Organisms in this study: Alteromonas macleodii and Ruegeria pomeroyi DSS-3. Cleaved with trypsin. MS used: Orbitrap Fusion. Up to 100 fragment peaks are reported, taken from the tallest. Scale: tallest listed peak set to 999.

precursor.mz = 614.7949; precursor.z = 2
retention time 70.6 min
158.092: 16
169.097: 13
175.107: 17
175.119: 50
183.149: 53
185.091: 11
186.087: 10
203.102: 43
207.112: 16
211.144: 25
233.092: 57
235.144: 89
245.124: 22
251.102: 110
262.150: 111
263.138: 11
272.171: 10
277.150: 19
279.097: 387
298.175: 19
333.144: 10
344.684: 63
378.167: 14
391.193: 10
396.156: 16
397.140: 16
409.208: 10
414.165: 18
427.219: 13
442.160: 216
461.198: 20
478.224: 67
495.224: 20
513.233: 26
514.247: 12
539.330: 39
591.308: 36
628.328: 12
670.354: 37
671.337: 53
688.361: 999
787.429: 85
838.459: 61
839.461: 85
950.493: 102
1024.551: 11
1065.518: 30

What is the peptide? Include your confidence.
* YDYVPISESR (very strong, 99%)

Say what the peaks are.
158.092 (y1-NH3), 175.119 (y1), 183.149 (internal-PI-CO), 211.144 (internal-PI), 235.144 (internal-YV-CO), 245.124 (y2-NH3), 251.102 (a2), 262.150 (y2), 263.138 (internal-YV), 279.097 (b2), 298.175 (internal-PIS), 344.684 (y6++), 378.167 (internal-DYV), 391.193 (y3), 414.165 (a3), 427.219 (internal-PISE), 442.160 (b3), 461.198 (y4-NH3), 478.224 (y4), 514.247 (internal-PISES), 591.308 (y5), 670.354 (y6-H2O), 671.337 (y6-NH3), 688.361 (y6), 787.429 (y7), 950.493 (y8), 1065.518 (y9)